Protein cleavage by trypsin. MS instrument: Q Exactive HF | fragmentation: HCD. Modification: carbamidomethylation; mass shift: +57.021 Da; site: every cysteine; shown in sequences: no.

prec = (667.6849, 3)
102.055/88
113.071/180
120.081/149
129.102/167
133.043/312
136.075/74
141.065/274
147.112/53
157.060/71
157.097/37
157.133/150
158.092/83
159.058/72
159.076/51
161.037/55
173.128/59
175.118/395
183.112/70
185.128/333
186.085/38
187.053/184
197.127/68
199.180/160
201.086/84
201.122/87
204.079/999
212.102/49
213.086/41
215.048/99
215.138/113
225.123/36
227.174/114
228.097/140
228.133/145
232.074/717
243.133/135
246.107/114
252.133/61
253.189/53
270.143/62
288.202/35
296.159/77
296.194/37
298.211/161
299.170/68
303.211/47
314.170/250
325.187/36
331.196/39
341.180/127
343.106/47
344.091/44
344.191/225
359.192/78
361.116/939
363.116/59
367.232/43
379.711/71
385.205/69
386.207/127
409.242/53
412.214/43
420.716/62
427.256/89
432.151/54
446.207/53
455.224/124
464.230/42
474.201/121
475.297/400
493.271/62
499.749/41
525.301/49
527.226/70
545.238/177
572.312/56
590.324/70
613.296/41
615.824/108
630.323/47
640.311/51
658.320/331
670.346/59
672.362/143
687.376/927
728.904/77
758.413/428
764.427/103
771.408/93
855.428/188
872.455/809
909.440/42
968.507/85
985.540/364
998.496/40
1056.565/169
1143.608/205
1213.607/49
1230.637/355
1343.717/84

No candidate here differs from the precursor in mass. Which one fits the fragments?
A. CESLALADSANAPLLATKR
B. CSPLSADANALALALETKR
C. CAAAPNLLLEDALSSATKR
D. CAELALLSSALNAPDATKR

Answer: D
Series b and y, matched ions: 3 for A, 4 for B, 5 for C and 26 for D.

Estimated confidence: near certain, 99%
Annotation: 175.118 [y1]; 303.211 [y2]; 475.297 [y4]; 590.324 [y5]; 687.376 [y6]; 344.191 [y6²⁺]; 758.413 [y7]; 379.711 [y7²⁺]; 872.455 [y8]; 985.540 [y9]; 493.271 [y9²⁺]; 1056.565 [y10]; 1143.608 [y11]; 572.312 [y11²⁺]; 1230.637 [y12]; 615.824 [y12²⁺]; 1343.717 [y13]; 672.362 [y13²⁺]; 728.904 [y14²⁺]; 764.427 [y15²⁺]; 232.074 [b2]; 361.116 [b3]; 474.201 [b4]; 545.238 [b5]; 658.320 [b6]; 771.408 [b7]; 158.092 [y1-NH3]; 670.346 [y6-NH3]; 855.428 [y8-NH3]; 968.507 [y9-NH3]; 1213.607 [y12-NH3]; 343.106 [b3-H2O]; 527.226 [b5-H2O]; 640.311 [b6-H2O]; 998.496 [b10-H2O]; 133.043 [a1]; 204.079 [a2]; 446.207 [a4]; 630.323 [a6]; 141.065 [internal SA-H2O]; 157.133 [internal LA-CO]; 159.076 [internal SA]; 173.128 [internal LS-CO]; 183.112 [internal LS-H2O]; 185.128 [internal LA]; 186.085 [internal NA]; 199.180 [internal LL-CO]; 201.086 [internal AE]; 201.122 [internal LS]; 213.086 [internal PD]; 215.138 [internal EL-CO]; 225.123 [internal EL-H2O]; 227.174 [internal LL]; 228.097 [internal SSA-H2O]; 228.133 [internal LN]; 243.133 [internal EL]; 246.107 [internal SSA]; 296.159 [internal AEL-H2O]; 298.211 [internal LAL]; 299.170 [internal ALN]; 314.170 [internal AEL]; 359.192 [internal LSSA]; 385.205 [internal AELA]; 427.256 [internal ELAL]; 102.055 [Imm-E]